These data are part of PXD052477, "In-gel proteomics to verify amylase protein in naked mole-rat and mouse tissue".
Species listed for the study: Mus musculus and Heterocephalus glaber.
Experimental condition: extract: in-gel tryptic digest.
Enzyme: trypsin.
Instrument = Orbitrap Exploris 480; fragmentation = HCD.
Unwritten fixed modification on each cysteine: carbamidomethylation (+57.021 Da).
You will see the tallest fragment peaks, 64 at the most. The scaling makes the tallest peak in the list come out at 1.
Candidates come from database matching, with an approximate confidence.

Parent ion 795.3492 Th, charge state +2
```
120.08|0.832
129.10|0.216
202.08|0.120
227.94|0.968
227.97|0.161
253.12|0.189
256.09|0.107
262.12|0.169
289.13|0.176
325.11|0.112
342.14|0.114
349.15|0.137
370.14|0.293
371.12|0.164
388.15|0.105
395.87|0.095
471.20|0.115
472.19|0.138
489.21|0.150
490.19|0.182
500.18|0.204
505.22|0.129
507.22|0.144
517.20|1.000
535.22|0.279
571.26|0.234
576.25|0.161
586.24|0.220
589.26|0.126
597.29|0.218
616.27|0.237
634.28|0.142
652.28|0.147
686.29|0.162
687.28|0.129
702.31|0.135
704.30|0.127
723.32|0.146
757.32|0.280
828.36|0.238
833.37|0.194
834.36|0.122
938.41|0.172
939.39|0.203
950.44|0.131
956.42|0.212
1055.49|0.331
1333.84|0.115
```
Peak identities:
253.12: y2
597.29: y5
757.32: y6
828.36: y7
956.42: y8
1055.49: y9
702.31: y12 2+
388.15: b4
535.22: b5
634.28: b6
833.37: b8
938.41: y8-H2O
939.39: y8-NH3
256.09: b3-H2O
370.14: b4-H2O
371.12: b4-NH3
517.20: b5-H2O
616.27: b6-H2O
507.22: a5
202.08: internal SN
262.12: internal NF
289.13: internal CK
349.15: internal SNF
120.08: immonium F
Match: EGSNFVQACKDTFS (prob. 99%)
Elemental formula: C67H100N18O25S; Calculated mass: 1588.6828 Da; Intensity explained: 58%; Backbone bonds with an ion: 8 of 13; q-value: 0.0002; Source protein: Albumin (Alb, A0AAX6NVW4); Position in protein: 609-622; Measured neutral mass: 1588.684 Da; Order taken from the database: E1-G2, S3-N4, K10-T12, F13-S14